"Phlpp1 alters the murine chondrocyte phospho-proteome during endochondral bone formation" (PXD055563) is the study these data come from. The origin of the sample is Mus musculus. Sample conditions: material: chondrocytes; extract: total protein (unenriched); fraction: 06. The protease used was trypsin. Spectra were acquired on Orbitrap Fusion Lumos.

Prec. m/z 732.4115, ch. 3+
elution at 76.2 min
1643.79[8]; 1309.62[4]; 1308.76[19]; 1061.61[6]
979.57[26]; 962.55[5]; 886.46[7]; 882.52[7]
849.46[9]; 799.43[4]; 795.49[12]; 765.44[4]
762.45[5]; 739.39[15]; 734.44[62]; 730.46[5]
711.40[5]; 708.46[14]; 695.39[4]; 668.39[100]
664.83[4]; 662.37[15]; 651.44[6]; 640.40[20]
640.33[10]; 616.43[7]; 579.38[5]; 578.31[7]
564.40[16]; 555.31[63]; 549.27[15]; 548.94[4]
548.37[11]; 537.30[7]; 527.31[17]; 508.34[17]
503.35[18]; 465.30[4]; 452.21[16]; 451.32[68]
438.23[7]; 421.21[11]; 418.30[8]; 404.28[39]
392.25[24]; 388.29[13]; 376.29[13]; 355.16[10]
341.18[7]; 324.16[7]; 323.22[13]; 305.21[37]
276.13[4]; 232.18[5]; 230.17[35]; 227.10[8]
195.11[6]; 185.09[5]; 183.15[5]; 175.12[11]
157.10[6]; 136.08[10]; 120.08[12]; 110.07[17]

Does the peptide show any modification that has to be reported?
Yes, record a TMTpro tag on the N-terminus and a TMTpro tag on K15.

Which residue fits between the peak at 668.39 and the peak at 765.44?
Taking the difference yields 97.05, in agreement with proline (P), residue mass 97.05.

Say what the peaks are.
b3 668.39; y1 451.32; b2 555.31; intact tag 305.21; y7 979.57; b1 392.25; a3 640.40; a2 527.31; int. PPEQ 452.21; y2 564.40; int. PPPEQ 549.27; y4 708.46; y5 795.49; int. PPPE 421.21; Imm-Y 136.08; int. PEQ 355.16; int. PE 227.10; b2-H2O 537.30; int. PPE 324.16; y6 882.52; int. PS-CO 157.10; y3 651.44; int. PP 195.11; int. PS 185.09; y7-NH3 962.55; b4 765.44

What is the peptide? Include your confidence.
[+304.2071]-SYLPPPEQPSSGSLK[+304.2071] 0.99
Likely also present: [+304.2071]-VVLDPEGK[+304.2071] [z=2] - b2 503.35; y2 508.34; b3 616.43; y4 734.44; y5 849.46; y7 1061.61